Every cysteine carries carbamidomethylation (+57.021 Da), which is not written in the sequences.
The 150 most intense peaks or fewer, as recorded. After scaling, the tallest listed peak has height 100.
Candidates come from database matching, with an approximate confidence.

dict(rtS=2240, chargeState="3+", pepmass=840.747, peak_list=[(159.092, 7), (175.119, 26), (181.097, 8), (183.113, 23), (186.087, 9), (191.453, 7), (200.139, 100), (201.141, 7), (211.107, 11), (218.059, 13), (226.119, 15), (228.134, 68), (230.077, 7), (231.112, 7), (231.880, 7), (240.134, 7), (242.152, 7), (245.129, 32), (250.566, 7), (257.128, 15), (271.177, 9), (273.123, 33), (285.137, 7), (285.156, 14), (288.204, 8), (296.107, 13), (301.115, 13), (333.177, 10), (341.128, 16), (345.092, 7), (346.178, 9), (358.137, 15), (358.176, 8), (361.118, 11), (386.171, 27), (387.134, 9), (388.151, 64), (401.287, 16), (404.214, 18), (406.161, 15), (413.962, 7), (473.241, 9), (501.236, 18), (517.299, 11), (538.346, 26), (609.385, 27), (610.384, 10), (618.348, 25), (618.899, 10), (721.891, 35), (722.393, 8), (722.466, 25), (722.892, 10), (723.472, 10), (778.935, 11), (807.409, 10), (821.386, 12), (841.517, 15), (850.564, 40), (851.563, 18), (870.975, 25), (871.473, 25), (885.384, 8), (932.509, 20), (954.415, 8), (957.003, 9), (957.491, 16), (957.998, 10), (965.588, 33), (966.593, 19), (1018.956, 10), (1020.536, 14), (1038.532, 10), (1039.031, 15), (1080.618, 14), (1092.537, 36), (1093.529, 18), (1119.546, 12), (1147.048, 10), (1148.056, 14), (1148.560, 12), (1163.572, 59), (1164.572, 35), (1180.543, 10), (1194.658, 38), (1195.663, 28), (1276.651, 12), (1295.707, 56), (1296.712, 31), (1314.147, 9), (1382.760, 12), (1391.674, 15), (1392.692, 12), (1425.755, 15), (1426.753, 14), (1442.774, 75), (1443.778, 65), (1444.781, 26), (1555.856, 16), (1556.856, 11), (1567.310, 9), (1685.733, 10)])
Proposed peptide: NLGCYGDGGAIFTNDDKLAHIIR
Match confidence: very high, 99%
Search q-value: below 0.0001; From protein: DegT/DnrJ/EryC1/StrS aminotransferase (Fjoh_1727, A5FJ51); Protein positions: 193-215; Taxon: Flavobacterium johnsoniae; Precursor neutral mass: 2519.219 Da; Order taken from the database: N1-L2, G6-D7, G8-A10
What each peak is:
ion	m/z
y1	175.119
GGA internal	186.087
a2	200.139
a2 iso1	201.141
b2-NH3	211.107
GC internal	218.059
b2	228.134
ND internal	230.077
GAI internal	242.152
y2-NH3	271.177
b3	285.156
y2	288.204
DGGA internal	301.115
y3	401.287
y4	538.346
y5	609.385
y5 iso1	610.384
y12^2	721.891
y12^2 iso1	722.393
y6	722.466
y12^2 iso2	722.892
y6 iso1	723.472
y7	850.564
y7 iso1	851.563
y16^2	870.975
y16^2 iso1	871.473
y18^2	957.003
y8	965.588
y8 iso1	966.593
y19^2	1038.532
y19^2 iso1	1039.031
y9	1080.618
y21^2	1147.048
y10	1194.658
y10 iso1	1195.663
y11	1295.707
y11 iso1	1296.712
y12-NH3	1425.755
y12-NH3 iso1	1426.753
y12	1442.774
y12 iso1	1443.778
y12 iso2	1444.781
y13	1555.856
y13 iso1	1556.856

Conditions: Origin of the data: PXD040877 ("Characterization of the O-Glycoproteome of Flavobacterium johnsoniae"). Sample organism: Flavobacterium johnsoniae UW101. Conditions of this sample: strain: UW101; extract: SDS-PAGE gel bands, trypsin digest. The digesting enzyme was trypsin. MS/MS acquired on Orbitrap Fusion Lumos.